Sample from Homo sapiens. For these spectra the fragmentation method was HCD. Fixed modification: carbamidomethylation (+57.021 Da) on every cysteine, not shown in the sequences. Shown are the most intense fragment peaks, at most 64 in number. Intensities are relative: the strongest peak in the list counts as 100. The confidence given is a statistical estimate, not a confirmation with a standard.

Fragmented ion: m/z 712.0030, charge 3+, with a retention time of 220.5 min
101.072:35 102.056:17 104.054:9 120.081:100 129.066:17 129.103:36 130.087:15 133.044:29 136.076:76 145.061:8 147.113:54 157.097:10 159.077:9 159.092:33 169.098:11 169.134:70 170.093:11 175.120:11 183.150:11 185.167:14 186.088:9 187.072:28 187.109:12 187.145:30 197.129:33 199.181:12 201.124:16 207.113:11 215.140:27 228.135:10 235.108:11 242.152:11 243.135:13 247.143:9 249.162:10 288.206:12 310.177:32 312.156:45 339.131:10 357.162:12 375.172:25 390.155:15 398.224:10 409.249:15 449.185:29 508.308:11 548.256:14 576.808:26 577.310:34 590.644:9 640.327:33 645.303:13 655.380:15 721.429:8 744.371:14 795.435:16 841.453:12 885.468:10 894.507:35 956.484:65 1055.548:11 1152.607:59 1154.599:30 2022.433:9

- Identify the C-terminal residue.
  Lysine [K].

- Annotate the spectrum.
  147.113 is y1, 310.177 is y2, 409.249 is y3, 508.308 is y4, 655.380 is y5, 841.453 is y6, 956.484 is y7, 1055.548 is y8, 1152.607 is y9, 576.808 is y9(2+), 215.140 is b2, 375.172 is b3, 129.103 is y1-H2O, 130.087 is y1-NH3, 197.129 is b2-H2O, 357.162 is b3-H2O, 187.145 is a2, 145.061 is internal SG, 186.088 is internal GQ, 247.143 is internal FV, 312.156 is internal PVD, 449.185 is internal DWF, 645.303 is internal PVDWF, 744.371 is internal PVDWFV, 101.072 is imm Q, 120.081 is imm F, 133.044 is imm C(cam), 136.076 is imm Y, 159.092 is imm W, 577.310 is y9(2+) isotope

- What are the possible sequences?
  LTCYGDSGQPVDWFVVYK
Probability correct: 99%

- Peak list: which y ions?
  y1, y2, y3, y4, y5, y6, y7, y8 and y9.

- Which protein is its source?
  Deoxyribonuclease-2-alpha (DNASE2, O00115), residues 17 to 34.

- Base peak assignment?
  m/z 120.081 is assigned as imm F, that is, the immonium ion of phenylalanine.